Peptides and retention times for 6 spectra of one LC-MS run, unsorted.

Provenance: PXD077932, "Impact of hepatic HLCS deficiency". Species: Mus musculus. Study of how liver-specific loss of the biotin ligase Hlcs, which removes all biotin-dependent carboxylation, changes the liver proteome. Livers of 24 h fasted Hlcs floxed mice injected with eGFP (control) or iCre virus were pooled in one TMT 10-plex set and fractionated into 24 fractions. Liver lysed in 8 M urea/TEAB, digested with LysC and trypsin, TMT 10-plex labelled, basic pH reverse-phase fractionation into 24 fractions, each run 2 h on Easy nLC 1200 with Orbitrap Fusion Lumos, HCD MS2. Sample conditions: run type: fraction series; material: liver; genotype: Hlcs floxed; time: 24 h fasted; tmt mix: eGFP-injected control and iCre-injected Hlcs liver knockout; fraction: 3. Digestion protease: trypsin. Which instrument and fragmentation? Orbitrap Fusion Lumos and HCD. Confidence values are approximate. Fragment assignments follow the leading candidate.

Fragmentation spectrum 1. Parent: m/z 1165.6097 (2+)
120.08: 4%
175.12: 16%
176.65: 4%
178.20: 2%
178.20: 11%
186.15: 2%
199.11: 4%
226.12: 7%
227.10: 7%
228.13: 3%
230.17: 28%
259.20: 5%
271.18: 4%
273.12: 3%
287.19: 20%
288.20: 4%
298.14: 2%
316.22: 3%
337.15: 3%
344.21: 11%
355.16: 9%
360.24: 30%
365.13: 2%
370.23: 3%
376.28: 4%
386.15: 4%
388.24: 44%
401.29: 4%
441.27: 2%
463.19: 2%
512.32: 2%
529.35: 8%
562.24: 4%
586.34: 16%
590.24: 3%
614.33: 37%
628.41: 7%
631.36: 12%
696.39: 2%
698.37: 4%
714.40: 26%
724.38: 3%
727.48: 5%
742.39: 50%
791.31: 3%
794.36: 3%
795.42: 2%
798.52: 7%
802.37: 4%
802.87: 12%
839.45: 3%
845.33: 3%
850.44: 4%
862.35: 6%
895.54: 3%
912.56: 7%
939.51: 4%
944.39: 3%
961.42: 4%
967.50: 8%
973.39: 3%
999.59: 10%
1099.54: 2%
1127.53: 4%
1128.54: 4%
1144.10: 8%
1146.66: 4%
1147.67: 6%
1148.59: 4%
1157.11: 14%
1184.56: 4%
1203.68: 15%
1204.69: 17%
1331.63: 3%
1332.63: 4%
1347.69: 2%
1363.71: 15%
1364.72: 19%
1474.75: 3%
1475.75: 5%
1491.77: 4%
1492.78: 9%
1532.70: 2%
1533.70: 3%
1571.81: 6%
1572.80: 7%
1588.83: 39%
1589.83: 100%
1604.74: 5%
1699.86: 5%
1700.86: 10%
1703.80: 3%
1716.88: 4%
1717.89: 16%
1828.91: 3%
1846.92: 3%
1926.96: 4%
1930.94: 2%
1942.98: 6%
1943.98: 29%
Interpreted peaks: 742.39 (b(5)); 388.24 (b(2)); 1588.83 (y(14)); 614.33 (b(4)); 360.24 (a(2)); 230.17 (cleaved tag); 714.40 (a(5)); 287.19 (b(1)); 1364.72 (y(12) isotope); 1204.69 (y(11) isotope); 586.34 (a(4)); 175.12 (y(1)); 1363.71 (y(12)); 1203.68 (y(11)); 1157.11 (precursor-NH3 2+); 999.59 (y(9)); 1700.86 (y(15)-NH3 isotope); 355.16 (PEQ internal); 967.50 (b(7)); 529.35 (y(4)); 227.10 (PE internal); 1572.80 (y(14)-NH3 isotope); 226.12 (QP internal); 628.41 (y(5)); 912.56 (y(8)); 798.52 (y(7)); 1942.98 (y(17)); 1571.81 (y(14)-NH3); 1699.86 (y(15)-NH3); 1475.75 (y(13)-NH3 isotope); 259.20 (a(1)); 727.48 (y(6)); 1716.88 (y(15)); 401.29 (y(3)); 1491.77 (y(13)); 288.20 (y(2)); 386.15 (PQC[Carbamidomethyl] internal); 1184.56 (b(9)); 1128.54 (b(8) isotope); 120.08 (imm. F); 1332.63 (b(10) isotope); 1127.53 (b(8)); 1146.66 (y(10)); 271.18 (y(2)-NH3); 199.11 (TP internal); 939.51 (a(7)); 895.54 (y(8)-NH3); 370.23 (b(2)-H2O); 590.24 (PQC[Carbamidomethyl]GF internal); 337.15 (PEQ-H2O internal); 1533.70 (b(12) isotope); 1474.75 (y(13)-NH3); 1828.91 (y(16)-NH3); 724.38 (b(5)-H2O); 228.13 (VQ internal); 839.45 (b(6)); 273.12 (SNA internal); 1331.63 (b(10)); 512.32 (y(4)-NH3); 1532.70 (b(12)); 1099.54 (a(8)); 365.13 (C[Carbamidomethyl]GF internal)
Proposed sequence: [TMT6plex]-GTPEQPQC[Carbamidomethyl]GFSNAVVQILR (99%)
Eluted at 65.9 min

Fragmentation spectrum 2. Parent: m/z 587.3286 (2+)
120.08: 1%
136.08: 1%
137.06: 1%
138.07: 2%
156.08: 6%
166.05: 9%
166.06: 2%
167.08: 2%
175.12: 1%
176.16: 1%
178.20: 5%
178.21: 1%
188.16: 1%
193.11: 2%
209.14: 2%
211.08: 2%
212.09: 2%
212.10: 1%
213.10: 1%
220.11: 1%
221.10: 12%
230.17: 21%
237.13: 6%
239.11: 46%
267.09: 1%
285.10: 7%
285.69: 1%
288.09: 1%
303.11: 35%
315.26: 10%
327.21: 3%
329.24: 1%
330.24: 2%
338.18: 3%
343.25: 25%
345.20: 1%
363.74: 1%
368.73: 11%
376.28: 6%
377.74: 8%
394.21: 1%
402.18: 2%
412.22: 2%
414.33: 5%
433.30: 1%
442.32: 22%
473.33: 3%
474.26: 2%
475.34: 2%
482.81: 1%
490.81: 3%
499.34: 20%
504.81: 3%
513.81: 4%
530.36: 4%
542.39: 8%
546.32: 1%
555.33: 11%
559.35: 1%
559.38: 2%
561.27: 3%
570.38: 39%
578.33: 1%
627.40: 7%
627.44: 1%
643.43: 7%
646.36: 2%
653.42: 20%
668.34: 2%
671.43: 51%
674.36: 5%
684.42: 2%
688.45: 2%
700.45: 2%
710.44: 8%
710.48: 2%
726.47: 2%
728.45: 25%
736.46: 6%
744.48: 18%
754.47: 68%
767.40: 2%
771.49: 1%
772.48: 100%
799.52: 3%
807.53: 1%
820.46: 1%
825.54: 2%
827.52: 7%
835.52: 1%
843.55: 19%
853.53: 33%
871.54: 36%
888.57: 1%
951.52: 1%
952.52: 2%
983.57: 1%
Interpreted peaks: 772.48 (b(6)); 754.47 (b(6)-H2O); 671.43 (b(5)); 239.11 (y(2)-CH4SO); 570.38 (b(4)); 871.54 (b(7)); 303.11 (y(2)); 853.53 (b(7)-H2O); 343.25 (b(1)); 442.32 (b(2)); 230.17 (cleaved tag); 653.42 (b(5)-H2O); 499.34 (b(3)); 843.55 (a(7)); 744.48 (a(6)); 555.33 (precursor-CH4SO 2+); 315.26 (a(1)); 166.05 (y(1)); 542.39 (a(4)); 643.43 (a(5)); 285.10 (y(2)-H2O); 237.13 (VH internal); 414.33 (a(2)); 338.18 (y(3)-CH4SO); 504.81 (b(8) 2+); 209.14 (VH-CO internal); 402.18 (y(3)); 767.40 (y(8)-CH4SO); 668.34 (y(7)-CH4SO); 578.33 (precursor-H2O 2+)
Proposed sequence: [TMT6plex]-LVGATTVHM[Oxidation] (99%)
Eluted at 37.6 min

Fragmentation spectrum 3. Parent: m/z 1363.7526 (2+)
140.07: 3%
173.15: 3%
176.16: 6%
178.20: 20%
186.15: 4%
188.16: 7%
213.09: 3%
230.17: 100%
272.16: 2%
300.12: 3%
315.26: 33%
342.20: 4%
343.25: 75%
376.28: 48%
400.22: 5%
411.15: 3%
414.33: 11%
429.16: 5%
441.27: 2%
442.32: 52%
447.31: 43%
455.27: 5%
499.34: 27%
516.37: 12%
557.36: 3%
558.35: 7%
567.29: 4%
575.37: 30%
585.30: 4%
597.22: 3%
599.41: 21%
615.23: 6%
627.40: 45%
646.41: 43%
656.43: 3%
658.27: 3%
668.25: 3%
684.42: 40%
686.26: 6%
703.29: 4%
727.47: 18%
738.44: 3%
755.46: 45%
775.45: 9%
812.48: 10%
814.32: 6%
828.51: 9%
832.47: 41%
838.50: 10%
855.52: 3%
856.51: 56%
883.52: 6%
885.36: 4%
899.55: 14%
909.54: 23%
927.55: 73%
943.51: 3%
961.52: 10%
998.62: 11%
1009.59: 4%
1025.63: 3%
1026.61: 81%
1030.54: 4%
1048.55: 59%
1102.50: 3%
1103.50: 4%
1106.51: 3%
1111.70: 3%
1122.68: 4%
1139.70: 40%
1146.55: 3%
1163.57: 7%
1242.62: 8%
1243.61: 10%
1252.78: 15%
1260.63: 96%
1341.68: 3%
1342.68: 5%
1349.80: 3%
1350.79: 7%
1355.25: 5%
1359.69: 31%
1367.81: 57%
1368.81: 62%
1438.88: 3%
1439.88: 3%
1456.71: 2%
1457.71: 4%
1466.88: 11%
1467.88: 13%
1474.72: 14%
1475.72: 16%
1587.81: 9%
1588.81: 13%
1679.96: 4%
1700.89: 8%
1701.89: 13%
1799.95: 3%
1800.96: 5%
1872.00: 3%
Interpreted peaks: 230.17 (cleaved tag); 1260.63 (y(10)); 1026.61 (b(9)); 343.25 (b(1)); 927.55 (b(8)); 1368.81 (b(12) isotope); 1048.55 (y(8)); 1367.81 (b(12)); 856.51 (b(7)); 442.32 (b(2)); 376.28 (y(1)); 755.46 (b(6)); 627.40 (b(4)); 646.41 (y(4)); 447.31 (y(2)); 832.47 (y(6)); 1139.70 (b(10)); 684.42 (b(5)); 315.26 (a(1)); 1359.69 (y(11)); 575.37 (y(3)); 499.34 (b(3)); 909.54 (b(8)-H2O); 599.41 (a(4)); 727.47 (a(6)); 1475.72 (y(12) isotope); 1252.78 (b(11)); 899.55 (a(8)); 1474.72 (y(12)); 1467.88 (b(13) isotope); 1701.89 (y(14) isotope); 1588.81 (y(13) isotope); 998.62 (a(9)); 414.33 (a(2)); 1466.88 (b(13)); 838.50 (b(7)-H2O); 961.52 (y(7)); 1243.61 (y(10)-NH3); 1587.81 (y(13)); 828.51 (a(7)); 775.45 (y(5)); 1242.62 (y(10)-H2O); 1700.89 (y(14)); 1163.57 (y(9)); 558.35 (y(3)-NH3); 1350.79 (b(12)-NH3); 615.23 (PDSEGE internal); 429.16 (PDSE internal); 1800.96 (y(15) isotope); 1342.68 (y(11)-H2O isotope); 1355.25 (precursor-NH3 2+); 1030.54 (y(8)-H2O); 1009.59 (b(9)-NH3); 342.20 (LLD internal); 1457.71 (y(12)-NH3); 1122.68 (b(10)-NH3); 1341.68 (y(11)-H2O); 557.36 (y(3)-H2O); 213.09 (PD internal); 1146.55 (y(9)-NH3); 1111.70 (a(10)); 1349.80 (b(12)-H2O); 300.12 (PDS internal); 1439.88 (a(13) isotope); 943.51 (y(7)-H2O); 1799.95 (y(15)); 1438.88 (a(13)); 738.44 (b(6)-NH3); 656.43 (a(5)); 441.27 (VLLD internal); 272.16 (TAV internal); 1456.71 (y(12)-H2O)
Proposed sequence: [TMT6plex]-LVGQGATAVLLDVPDSEGEAQAK[TMT6plex] (99%)
Eluted at 66.0 min

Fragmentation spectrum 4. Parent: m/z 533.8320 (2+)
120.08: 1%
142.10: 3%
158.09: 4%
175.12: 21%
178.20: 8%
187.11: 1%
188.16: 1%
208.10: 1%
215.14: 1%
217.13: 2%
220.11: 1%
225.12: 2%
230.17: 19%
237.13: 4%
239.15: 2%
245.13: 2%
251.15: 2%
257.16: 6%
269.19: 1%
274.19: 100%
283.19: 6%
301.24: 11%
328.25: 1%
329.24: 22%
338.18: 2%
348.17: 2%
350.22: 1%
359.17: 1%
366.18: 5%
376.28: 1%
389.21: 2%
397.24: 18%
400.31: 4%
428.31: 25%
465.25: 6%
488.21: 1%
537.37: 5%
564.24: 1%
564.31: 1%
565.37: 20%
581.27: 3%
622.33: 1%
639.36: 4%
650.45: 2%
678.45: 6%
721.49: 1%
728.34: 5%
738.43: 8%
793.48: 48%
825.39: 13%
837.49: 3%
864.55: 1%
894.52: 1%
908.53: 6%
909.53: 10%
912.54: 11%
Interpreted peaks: 274.19 (y(2)); 793.48 (b(5)); 428.31 (b(2)); 329.24 (b(1)); 175.12 (y(1)); 565.37 (b(3)); 230.17 (cleaved tag); 397.24 (b(5) 2+); 301.24 (a(1)); 738.43 (y(6)); 257.16 (y(2)-NH3); 678.45 (b(4)); 465.25 (VHLD internal); 366.18 (HLD internal); 537.37 (a(3)); 639.36 (y(5)); 158.09 (y(1)-NH3); 237.13 (VH internal); 400.31 (a(2)); 251.15 (HL internal); 389.21 (y(3)); 650.45 (a(4)); 350.22 (VHL internal); 622.33 (y(5)-NH3)
Proposed sequence: [TMT6plex]-VVHLDVR (99%)
Eluted at 37.3 min

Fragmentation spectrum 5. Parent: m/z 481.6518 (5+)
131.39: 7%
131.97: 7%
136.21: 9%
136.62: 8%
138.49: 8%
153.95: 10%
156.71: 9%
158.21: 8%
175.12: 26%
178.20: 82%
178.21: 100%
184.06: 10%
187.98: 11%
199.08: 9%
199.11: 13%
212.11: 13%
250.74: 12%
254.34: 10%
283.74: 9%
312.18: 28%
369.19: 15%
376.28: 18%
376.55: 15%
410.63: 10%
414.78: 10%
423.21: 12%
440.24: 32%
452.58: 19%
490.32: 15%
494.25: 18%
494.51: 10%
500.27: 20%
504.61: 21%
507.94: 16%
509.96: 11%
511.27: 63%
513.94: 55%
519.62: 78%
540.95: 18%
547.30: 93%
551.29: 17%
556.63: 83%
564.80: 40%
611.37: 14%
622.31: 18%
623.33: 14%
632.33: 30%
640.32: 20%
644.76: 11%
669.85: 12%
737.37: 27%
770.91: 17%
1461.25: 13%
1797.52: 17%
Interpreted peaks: 556.63 (b(13) 3+); 511.27 (y(4)); 513.94 (b(12) 3+); 564.80 (b(8) 2+); 440.24 (y(3)); 312.18 (y(2)); 737.37 (y(6)); 175.12 (y(1)); 500.27 (b(7) 2+); 640.32 (y(5)); 452.58 (b(10) 3+); 622.31 (y(5)-H2O); 494.25 (y(4)-NH3); 369.19 (y(6) 2+); 611.37 (b(3)-NH3); 212.11 (y(3)-NH3 2+); 423.21 (y(3)-NH3); 669.85 (b(10)-NH3 2+)
Proposed sequence: [TMT6plex]-RLEQGEGEARPSQPEAQHR (99%)
Eluted at 17.6 min

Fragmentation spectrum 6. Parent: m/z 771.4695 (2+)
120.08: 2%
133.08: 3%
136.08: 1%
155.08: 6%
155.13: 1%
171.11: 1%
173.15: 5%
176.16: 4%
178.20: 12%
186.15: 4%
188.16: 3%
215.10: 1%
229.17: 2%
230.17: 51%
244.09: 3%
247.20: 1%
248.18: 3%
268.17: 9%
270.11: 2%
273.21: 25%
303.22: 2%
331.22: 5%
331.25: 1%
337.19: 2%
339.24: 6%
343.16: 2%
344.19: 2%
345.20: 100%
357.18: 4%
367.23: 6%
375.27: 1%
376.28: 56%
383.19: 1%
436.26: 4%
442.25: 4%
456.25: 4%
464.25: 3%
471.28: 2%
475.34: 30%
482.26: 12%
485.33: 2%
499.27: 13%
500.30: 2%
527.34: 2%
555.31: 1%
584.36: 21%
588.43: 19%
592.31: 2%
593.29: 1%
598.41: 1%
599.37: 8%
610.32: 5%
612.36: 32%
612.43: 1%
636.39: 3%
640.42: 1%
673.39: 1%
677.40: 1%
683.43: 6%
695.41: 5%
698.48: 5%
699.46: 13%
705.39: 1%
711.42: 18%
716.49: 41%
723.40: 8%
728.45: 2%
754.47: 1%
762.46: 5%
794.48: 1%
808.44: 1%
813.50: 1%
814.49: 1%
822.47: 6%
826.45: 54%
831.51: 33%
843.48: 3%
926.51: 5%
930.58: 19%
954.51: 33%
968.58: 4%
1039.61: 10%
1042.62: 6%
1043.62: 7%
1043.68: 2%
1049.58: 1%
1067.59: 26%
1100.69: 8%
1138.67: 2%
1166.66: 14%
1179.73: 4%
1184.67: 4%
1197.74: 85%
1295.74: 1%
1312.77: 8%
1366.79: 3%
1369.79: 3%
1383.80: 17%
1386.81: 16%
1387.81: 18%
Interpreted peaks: 345.20 (b(1)); 1197.74 (y(9)); 376.28 (y(1)); 826.45 (b(6)); 230.17 (cleaved tag); 716.49 (y(4)); 831.51 (y(5)); 954.51 (b(7)); 612.36 (b(4)); 475.34 (y(2)); 1067.59 (b(8)); 584.36 (a(4)); 588.43 (y(3)); 930.58 (y(6)); 711.42 (b(5)); 1166.66 (b(9)); 499.27 (b(3)); 699.46 (y(4)-NH3); 482.26 (PGLVD internal); 1039.61 (a(8)); 268.17 (PGL internal); 599.37 (y(9) 2+); 1100.69 (y(8)); 155.08 (PG internal); 367.23 (PGLV internal); 683.43 (a(5)); 926.51 (a(7)); 610.32 (PGLVDQ internal); 762.46 (precursor-H2O 2+); 698.48 (y(4)-H2O); 456.25 (LVDQ internal); 1179.73 (y(9)-H2O); 442.25 (b(2)); 357.18 (DQL internal); 244.09 (DQ internal); 343.16 (VDQ internal); 1138.67 (a(9)); 471.28 (a(3)); 813.50 (y(5)-H2O); 814.49 (y(5)-NH3); 215.10 (VD internal); 1049.58 (b(8)-H2O); 171.11 (GL internal); 808.44 (b(6)-H2O)
Proposed sequence: [TMT6plex]-DPGLVDQLVK[TMT6plex] (99%)
Eluted at 61.2 min